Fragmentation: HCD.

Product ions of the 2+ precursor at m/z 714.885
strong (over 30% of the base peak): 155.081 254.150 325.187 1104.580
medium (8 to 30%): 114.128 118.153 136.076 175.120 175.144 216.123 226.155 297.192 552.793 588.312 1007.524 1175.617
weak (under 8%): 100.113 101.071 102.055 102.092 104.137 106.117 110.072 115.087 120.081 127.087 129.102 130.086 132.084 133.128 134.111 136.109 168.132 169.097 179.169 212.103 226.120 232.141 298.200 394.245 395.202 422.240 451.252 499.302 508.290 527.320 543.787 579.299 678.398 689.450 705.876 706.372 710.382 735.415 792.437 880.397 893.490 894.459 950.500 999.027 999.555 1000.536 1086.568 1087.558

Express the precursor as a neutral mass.
(m/z − 1.00728) × 2 = 1427.755 Da.

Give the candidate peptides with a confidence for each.
PGVAPGGTGGGLLYGR
Confidence in the match: almost certain

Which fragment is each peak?
y1 at 175.120; y2 at 232.141; y3 at 395.202; y4 at 508.290; y6 at 678.398; y7 at 735.415; y8 at 792.437; y9 at 893.490; y10 at 950.500; y11 at 1007.524; y12 at 1104.580; y12(2+) at 552.793; y13 at 1175.617; y13(2+) at 588.312; b2 at 155.081; b3 at 254.150; b4 at 325.187; b5 at 422.240; y12-H2O at 1086.568; y12-NH3 at 1087.558; y12-H2O(2+) at 543.787; a2 at 127.087; a3 at 226.155; a4 at 297.192; a5 at 394.245; precursor-H2O(2+) at 705.876; precursor-NH3(2+) at 706.372; internal AP at 169.097; internal PGG at 212.103; internal APG at 226.120; Imm-Y at 136.076

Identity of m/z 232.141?
mz=232.141; ion=y2; description=the last 2 residues (GR), charge 1+

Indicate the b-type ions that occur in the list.
b2, b3, b4 and b5.

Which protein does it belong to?
Krueppel-like factor 4 (KLF4, O43474), residues 160 to 175.